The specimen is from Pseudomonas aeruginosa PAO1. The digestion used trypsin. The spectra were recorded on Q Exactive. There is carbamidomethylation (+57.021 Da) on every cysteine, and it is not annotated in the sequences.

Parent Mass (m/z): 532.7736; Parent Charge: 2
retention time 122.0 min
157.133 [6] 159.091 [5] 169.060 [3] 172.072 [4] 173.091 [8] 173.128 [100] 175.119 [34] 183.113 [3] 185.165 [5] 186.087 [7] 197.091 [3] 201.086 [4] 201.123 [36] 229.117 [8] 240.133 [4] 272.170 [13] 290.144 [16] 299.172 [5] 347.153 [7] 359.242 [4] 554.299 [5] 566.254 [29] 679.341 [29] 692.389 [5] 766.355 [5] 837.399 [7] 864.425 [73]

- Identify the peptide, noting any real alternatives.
  SLGQLFEDR
Confidence in the match: confident

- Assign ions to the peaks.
  173.13  a(2)
175.12  y(1)
183.11  b(2)-18
186.09  internal GQ
201.12  b(2)
240.13  b(3)-18
290.14  y(2)
299.17  internal LGQ
566.25  y(4)
679.34  y(5)
864.43  y(7)

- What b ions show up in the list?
  b2.

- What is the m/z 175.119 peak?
  m/z 175.119 is assigned as y(1), that is, the last residue (R), charge 1+.

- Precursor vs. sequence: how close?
  Using the theoretical m/z of 532.7722, one obtains an error of +2.7 ppm.